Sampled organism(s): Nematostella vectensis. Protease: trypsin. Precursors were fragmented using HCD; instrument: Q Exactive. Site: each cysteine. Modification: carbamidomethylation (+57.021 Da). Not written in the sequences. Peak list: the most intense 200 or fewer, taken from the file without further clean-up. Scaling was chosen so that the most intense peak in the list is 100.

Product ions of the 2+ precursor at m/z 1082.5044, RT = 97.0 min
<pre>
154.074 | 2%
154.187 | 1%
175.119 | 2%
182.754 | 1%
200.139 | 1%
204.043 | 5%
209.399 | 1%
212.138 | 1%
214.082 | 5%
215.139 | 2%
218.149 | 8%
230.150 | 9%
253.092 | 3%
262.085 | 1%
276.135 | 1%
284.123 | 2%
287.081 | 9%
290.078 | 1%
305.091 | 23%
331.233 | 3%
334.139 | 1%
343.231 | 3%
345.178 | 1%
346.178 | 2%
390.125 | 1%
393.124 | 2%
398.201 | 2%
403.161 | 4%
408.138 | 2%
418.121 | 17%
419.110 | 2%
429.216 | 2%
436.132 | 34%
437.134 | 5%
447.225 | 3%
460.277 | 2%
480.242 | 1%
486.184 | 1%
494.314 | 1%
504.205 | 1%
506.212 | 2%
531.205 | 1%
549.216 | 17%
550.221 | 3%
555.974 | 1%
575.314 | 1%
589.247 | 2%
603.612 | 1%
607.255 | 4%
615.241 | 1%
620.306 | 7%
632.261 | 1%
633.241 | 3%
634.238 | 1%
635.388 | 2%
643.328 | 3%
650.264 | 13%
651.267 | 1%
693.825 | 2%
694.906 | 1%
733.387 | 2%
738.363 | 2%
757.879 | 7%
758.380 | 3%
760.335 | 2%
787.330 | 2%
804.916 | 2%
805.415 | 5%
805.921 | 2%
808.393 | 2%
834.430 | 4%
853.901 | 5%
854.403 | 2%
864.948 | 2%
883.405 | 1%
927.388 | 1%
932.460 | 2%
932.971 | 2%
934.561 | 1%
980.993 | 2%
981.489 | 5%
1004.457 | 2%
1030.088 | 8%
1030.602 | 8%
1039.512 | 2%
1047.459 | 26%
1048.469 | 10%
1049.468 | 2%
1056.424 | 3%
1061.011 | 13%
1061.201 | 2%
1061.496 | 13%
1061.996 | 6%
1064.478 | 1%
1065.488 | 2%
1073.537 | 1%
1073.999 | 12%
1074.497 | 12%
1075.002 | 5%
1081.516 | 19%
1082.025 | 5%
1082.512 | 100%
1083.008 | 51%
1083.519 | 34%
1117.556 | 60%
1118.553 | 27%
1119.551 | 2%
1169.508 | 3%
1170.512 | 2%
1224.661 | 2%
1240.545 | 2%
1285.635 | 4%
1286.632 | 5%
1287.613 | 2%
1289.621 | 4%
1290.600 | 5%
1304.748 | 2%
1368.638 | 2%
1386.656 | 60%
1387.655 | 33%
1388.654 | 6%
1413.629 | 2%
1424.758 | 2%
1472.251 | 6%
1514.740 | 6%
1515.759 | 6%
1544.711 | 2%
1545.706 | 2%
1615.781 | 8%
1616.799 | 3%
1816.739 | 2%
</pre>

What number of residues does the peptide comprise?
Number of residues: 19.

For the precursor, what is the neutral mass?
(m/z − 1.00728) × 2 = 2162.994 Da.

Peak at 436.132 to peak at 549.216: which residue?
That is a gap of 113.084, so it matches leucine or isoleucine (L/I) (residue mass 113.084).

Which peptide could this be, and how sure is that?
1) (+43.01)-CTMLTKPGDPGETICEIAK (fairly confident)

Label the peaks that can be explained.
218.149 [y2+] | 331.233 [y3+] | 460.277 [y4+] | 620.306 [y5+] | 733.387 [y6+] | 834.430 [y7+] | 1117.556 [y10+] | 1289.621 [y12+] | 1386.656 [y13+] | 693.825 [y13++] | 1514.740 [y14+] | 757.879 [y14++] | 1615.781 [y15+] | 808.393 [y15++] | 864.948 [y16++] | 980.993 [y18++] | 204.043 [b1+] | 305.091 [b2+] | 436.132 [b3+] | 549.216 [b4+] | 650.264 [b5+] | 1047.459 [b9+] | 1544.711 [b14+] | 200.139 [y2-H2O+] | 1368.638 [y13-H2O+] | 287.081 [b2-H2O+] | 418.121 [b3-H2O+] | 531.205 [b4-H2O+] | 632.261 [b5-H2O+] | 1413.629 [b13-H2O+] | 1816.739 [b16-NH3+] | 408.138 [a3+] | 1073.999 [p-NH3++] | 1082.512 [p++] | 212.138 [internal TK-H2O] | 215.139 [internal LT] | 230.150 [internal TK] | 262.085 [internal CE-CO] | 284.123 [internal PGE] | 290.078 [internal CE] | 343.231 [internal LTK] | 346.178 [internal TML] | 398.201 [internal KPGD] | 403.161 [internal ICE] | 447.225 [internal TMLT] | 437.134 [b3+ iso1] | 550.221 [b4+ iso1] | 651.267 [b5+ iso1] | 758.380 [y14++ iso1] | 1048.469 [b9+ iso1] | 1049.468 [b9+ iso2] | 1074.497 [p-NH3++ iso1] | 1075.002 [p-NH3++ iso2] | 1083.008 [p++ iso1] | 1118.553 [y10+ iso1] | 1119.551 [y10+ iso2] | 1387.655 [y13+ iso1] | 1388.654 [y13+ iso2] | 1545.706 [b14+ iso1]

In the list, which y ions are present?
y2, y3, y4, y5, y6, y7, y10, y12, y13, y14, y15, y16 and y18.